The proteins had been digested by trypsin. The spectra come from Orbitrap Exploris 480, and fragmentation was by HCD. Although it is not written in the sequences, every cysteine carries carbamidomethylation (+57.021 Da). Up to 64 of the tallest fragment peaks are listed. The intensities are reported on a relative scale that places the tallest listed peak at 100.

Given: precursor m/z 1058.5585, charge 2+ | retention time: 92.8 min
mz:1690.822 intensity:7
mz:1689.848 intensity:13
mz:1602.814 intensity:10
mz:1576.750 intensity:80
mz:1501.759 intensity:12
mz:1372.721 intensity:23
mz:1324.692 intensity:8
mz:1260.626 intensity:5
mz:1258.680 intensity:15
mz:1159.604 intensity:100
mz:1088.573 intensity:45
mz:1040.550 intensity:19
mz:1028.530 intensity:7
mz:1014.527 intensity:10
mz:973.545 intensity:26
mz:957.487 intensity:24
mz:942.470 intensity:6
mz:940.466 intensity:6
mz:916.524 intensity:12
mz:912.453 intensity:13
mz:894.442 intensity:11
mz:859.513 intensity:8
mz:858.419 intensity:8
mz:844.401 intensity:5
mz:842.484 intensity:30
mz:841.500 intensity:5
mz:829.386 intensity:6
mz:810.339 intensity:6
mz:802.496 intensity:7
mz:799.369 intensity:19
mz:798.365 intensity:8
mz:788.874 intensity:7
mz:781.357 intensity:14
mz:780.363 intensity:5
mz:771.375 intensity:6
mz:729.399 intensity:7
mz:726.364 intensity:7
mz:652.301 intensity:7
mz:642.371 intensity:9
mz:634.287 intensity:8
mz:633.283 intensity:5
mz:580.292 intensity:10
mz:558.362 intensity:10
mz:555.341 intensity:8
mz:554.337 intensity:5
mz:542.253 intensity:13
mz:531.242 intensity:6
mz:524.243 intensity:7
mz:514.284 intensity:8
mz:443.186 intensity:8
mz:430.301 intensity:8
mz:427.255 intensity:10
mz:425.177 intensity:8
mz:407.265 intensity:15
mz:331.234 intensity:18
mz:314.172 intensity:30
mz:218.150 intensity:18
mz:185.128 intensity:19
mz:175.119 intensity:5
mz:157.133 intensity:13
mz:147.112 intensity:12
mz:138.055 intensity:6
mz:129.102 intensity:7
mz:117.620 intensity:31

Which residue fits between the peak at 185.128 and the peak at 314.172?
Gap 129.044: glutamate (E), residue mass 129.043.

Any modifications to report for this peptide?
Yes. Reportable: deamidation on N11.

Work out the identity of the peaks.
m/z 129.102: y1-H2O
m/z 147.112: y1
m/z 157.133: a2
m/z 185.128: b2
m/z 218.150: y2
m/z 314.172: b3
m/z 331.234: y3
m/z 427.255: b4
m/z 430.301: y4
m/z 514.284: b5
m/z 558.362: y6
m/z 726.364: b7-H2O
m/z 842.484: y9-NH3
m/z 858.419: b8
m/z 916.524: y10
m/z 940.466: b9-NH3
m/z 957.487: b9
m/z 973.545: y11
m/z 1028.530: b10
m/z 1088.573: y12
m/z 1159.604: y13
m/z 1258.680: y14
m/z 1372.721: y15
m/z 1501.759: y16
m/z 1602.814: y17
m/z 1689.848: y18

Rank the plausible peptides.
AIELSTENVAN(+0.98)GGGPFGAVIAK
Probability correct: 90%

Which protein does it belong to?
Guanine deaminase (guaD, A0A6N2SRF5, Bacteroides intestinalis), residues 10 to 31; number of other genes with the same peptide: 2.

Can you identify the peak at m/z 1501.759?
The peak at m/z 1501.759 belongs to y16, i.e. the last 16 residues (ENVANGGGPFGAVIAK), charge 1+.

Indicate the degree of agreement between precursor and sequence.
A theoretical m/z of 1058.5497 puts the error at +8.3 ppm.

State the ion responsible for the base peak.
m/z 1159.604 is y13: the last 13 residues (ANGGGPFGAVIAK), charge 1+.